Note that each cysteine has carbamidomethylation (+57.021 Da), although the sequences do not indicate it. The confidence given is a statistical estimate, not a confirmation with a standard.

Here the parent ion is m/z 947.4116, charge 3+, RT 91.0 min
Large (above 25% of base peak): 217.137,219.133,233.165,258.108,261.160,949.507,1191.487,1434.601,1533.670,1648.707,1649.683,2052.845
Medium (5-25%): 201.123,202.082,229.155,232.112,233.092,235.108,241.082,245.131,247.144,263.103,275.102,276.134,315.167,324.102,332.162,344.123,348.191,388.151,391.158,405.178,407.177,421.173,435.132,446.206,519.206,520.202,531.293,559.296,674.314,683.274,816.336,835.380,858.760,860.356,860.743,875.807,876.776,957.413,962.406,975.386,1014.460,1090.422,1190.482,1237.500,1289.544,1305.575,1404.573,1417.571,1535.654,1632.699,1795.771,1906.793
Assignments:
m/z 219.133: y2+
m/z 1535.654: y12+
m/z 1649.683: y13+
m/z 245.131: b2+
m/z 332.162: b3+
m/z 446.206: b4+
m/z 559.296: b5+
m/z 674.314: b6+
m/z 1305.575: b11+
m/z 1434.601: b12+
m/z 1533.670: b13+
m/z 1648.707: b14+
m/z 1795.771: b15+
m/z 962.406: b16++
m/z 2052.845: b17+
m/z 201.123: y2-H2O+
m/z 348.191: y3-H2O+
m/z 1289.544: y10-H2O+
m/z 1632.699: y13-NH3+
m/z 816.336: b7-H2O+
m/z 1417.571: b12-NH3+
m/z 1906.793: b16-NH3+
m/z 217.137: a2+
m/z 531.293: a5+
m/z 202.082: int. SN
m/z 233.165: int. FL-CO
m/z 235.108: int. DF-CO
m/z 247.144: int. VF
m/z 258.108: int. QE
m/z 261.160: int. FL
m/z 263.103: int. DF
m/z 276.134: int. FQ
m/z 315.167: int. SNL
m/z 324.102: int. YC
m/z 391.158: int. DFQ
m/z 405.178: int. FQE
m/z 407.177: int. CVF
m/z 421.173: int. QEY
m/z 520.202: int. DFQE
Peptide call: LMSNLDCNKDNEVDFQEYCVFLS, near certain
Elemental formula: C121H182N30O43S3; Calculated mass: 2839.2139 Da; Intensity explained: 73%; Cleavages seen: 14 of 22; Organism: Ovis aries; Observed mass: 2839.213 Da

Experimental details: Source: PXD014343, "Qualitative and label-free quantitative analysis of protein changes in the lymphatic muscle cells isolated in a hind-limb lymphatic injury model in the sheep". Taxon: Ovis aries. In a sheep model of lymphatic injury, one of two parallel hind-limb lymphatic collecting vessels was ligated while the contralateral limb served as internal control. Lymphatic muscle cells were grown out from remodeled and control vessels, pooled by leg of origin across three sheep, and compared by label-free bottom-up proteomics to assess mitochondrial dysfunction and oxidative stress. Sample conditions: material: primary lymphatic muscle cells (cultured); medium: DMEM high glucose with 10% fetal bovine serum; pooling: cells pooled from three sheep by leg of origin. The peptides come from proteins digested with trypsin. Source instrument: Q Exactive.